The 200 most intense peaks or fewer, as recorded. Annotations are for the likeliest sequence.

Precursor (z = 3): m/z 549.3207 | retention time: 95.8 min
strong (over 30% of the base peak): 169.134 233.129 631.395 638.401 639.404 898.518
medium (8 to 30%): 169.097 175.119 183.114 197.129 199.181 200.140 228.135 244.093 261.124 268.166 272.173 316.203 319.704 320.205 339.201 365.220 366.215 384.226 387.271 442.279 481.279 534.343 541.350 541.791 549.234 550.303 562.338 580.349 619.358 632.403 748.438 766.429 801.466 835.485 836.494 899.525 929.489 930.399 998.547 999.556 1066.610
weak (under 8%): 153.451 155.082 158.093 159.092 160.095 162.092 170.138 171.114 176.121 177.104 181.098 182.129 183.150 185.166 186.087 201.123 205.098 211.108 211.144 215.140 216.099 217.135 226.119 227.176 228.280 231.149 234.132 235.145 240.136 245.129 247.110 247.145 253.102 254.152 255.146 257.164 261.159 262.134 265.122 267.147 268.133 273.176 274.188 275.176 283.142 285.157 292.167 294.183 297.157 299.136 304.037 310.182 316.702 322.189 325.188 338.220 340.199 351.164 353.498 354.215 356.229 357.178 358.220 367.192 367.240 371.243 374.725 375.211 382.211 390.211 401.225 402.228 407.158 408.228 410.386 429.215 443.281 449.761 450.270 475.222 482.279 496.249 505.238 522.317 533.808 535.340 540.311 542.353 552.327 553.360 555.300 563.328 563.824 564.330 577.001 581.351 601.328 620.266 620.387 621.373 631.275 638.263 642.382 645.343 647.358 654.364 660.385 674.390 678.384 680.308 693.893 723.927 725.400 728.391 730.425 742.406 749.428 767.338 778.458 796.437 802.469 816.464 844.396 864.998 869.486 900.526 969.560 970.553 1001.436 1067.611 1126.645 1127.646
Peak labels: 175.12 [y1 +R], 272.17 [y2 +P], 371.24 [y3 +V], 442.28 [y4 +A], 541.35 [y5 +V], 638.40 [y6 +P], 319.70 [y6++], 801.47 [y7 +Y], 898.52 [y8 +P], 449.76 [y8++], 969.56 [y9 +A], 1066.61 [y10 +P], 533.81 [y10++], 228.14 [b2 +QV], 285.16 [b3 +G], 384.23 [b4 +V], 481.28 [b5 +P], 580.35 [b6 +V], 748.44 [b8 +PA], 158.09 [y1-NH3], 255.15 [y2-NH3], 354.22 [y3-NH3], 621.37 [y6-NH3], 211.11 [b2-NH3], 267.15 [b3-H2O], 268.13 [b3-NH3], 366.22 [b4-H2O], 562.34 [b6-H2O], 730.43 [b8-H2O], 200.14 [a2], 257.16 [a3], 356.23 [a4], 169.10 [int(PA)], 169.13 [int(VP-CO)], 171.11 [int(VA)], 197.13 [int(VP)], 233.13 [int(PY-CO)], 254.15 [int(GVP)], 261.12 [int(PY)], 268.17 [int(VPA)], 294.18 [int(PVP)], 365.22 [int(PVPA)], 429.22 [int(PAPY)], 170.14 [int(VP-CO) isotope], 176.12 [y1 isotope], 234.13 [int(PY-CO) isotope], 273.18 [y2 isotope], 320.21 [y6++ isotope], 443.28 [y4 isotope], 482.28 [b5 isotope], 542.35 [y5 isotope], 581.35 [b6 isotope], 639.40 [y6 isotope], 802.47 [y7 isotope], 899.53 [y8 isotope], 900.53 [y8 2nd isotope], 1067.61 [y10 isotope]
Matches:
1) QVGVPVPAPYPVAVPR, probability 99%
Bonds covered: 14 of 15 | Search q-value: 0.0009 | Precursor neutral mass: 1644.940 Da | Order not fixed by the main ion series: Q1-V2

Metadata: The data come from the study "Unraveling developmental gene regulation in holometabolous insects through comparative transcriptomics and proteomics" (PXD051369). This one is from Bombyx mori. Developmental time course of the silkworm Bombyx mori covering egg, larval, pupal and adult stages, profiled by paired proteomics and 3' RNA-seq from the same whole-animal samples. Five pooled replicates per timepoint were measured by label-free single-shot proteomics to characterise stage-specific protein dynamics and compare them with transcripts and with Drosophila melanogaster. Sample details: material: whole animal; time: pupa, day 3 post-pupation; stage: pupa. Digested with trypsin. Peptides were fragmented with HCD and the spectra were recorded on Orbitrap Exploris 480.